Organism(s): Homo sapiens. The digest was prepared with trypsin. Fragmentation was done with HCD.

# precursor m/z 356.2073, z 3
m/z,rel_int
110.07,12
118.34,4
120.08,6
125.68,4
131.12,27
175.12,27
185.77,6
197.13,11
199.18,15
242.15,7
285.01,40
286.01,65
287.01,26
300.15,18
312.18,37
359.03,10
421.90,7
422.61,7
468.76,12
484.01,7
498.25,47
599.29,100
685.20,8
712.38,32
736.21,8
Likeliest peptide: LQLLTGEHR, probability 99%
Mods: none; Precursor error: +6.5 ppm; Matched intensity: 52%; Backbone bonds with an ion: 6 of 8; Species: Homo sapiens; Order taken from the database: L1-Q2, G6-E7
Marked peaks:
y5: 599.29
y4: 498.25
y2: 312.18
y6: 712.38
y1: 175.12
y5²⁺: 300.15
immonium H: 110.07
b2: 242.15